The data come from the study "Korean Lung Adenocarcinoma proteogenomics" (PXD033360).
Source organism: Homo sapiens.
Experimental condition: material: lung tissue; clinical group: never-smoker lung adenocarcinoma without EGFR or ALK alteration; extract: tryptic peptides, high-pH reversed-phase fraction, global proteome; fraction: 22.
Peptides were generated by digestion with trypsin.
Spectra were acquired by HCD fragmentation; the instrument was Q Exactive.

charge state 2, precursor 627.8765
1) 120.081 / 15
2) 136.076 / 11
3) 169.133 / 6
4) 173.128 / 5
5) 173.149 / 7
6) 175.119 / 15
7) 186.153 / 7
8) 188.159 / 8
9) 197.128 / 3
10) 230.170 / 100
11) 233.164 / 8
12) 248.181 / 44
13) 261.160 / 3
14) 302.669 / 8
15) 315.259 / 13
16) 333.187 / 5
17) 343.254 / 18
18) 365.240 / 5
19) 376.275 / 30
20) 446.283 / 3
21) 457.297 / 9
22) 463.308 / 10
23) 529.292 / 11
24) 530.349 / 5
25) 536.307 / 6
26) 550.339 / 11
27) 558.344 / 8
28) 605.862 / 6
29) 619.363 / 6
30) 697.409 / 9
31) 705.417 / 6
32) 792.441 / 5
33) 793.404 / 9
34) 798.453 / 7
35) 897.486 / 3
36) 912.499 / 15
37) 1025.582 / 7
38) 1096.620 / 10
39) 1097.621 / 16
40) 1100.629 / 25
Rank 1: (tmt)-LNTFSSK(tmt) 0.99
PTMs: a TMT 6/10/11-plex tag on the N-terminus and a TMT 6/10/11-plex tag on K7; Theoretical neutral mass: 1253.7385 Da; Error: -0.1 ppm; Share of listed intensity explained: 54%; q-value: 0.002; Peptide ends: one end was not made by the enzyme; Order not shown by the fragments: none
Fragment assignments: 376.275 y1 +K(tmt), 463.308 y2 +S, 550.339 y3 +S, 697.409 y4 +F, 798.453 y5 +T, 912.499 y6 +N, 343.254 b1 +(tmt)-L, 457.297 b2 +N, 558.344 b3 +T, 705.417 b4 +F, 792.441 b5 +S, 446.283 y2-17, 315.259 a1, 530.349 a3, 619.363 p-17(2+), 120.081 immonium F, 230.170 cleaved tag